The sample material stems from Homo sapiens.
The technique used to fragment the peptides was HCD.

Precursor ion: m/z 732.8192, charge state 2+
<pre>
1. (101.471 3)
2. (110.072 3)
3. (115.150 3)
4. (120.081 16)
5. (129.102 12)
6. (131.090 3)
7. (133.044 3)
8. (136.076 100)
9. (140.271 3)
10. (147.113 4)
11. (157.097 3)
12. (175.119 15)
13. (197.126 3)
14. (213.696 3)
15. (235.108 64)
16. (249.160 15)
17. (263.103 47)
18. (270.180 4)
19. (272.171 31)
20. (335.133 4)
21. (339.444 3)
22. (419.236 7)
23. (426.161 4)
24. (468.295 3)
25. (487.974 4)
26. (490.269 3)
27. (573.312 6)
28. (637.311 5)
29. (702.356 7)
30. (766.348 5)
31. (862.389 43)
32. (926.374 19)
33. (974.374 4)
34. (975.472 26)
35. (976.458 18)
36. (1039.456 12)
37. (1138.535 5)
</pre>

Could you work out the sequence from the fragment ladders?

The 2+ precursor ion, m/z 732.8192, has neutral mass 1463.624 Da.

y series | from C-terminus | start H2O + H+ (19.018):
y1 175.119: +156.101 = R
y2 272.171: +97.052 = P
y3 419.236: +147.065 = F
y4 490.269: +71.033 = A
y5 637.311: +147.042 = M(+15.99)
y6 766.348: +129.037 = E
y7 926.374: +160.026 = C(+57.02)
y8 1039.456: +113.082 = L/I
Remaining mass between the last y ion and MH+: 425.18 = a gap, not read here

b ions: N-terminus first, starting mass one proton (1.007):
b2 263.103: +262.096 = tentatively D + F, or M + M, order unknown
b3 426.161: +163.058 = Y

Partial sequence: [262.096 Da]YLC[Carbamidomethyl]EM[Oxidation]AFPR. L = Leu or Ile.

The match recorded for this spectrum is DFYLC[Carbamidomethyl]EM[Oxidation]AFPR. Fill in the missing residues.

- DF: calculated 262.095, observed 262.096
Calculated mass 1463.621 Da; observed 1463.624 Da.

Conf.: confident, 99%
Interpreted peaks: 120.08 -> Imm-F, 133.04 -> Imm-C(cam), 136.08 -> Imm-Y, 175.12 -> y1, 235.11 -> a2, 263.10 -> b2, 272.17 -> y2, 419.24 -> y3, 426.16 -> b3, 490.27 -> y4, 573.31 -> y5-CH4SO, 637.31 -> y5, 766.35 -> y6, 926.37 -> y7, 1039.46 -> y8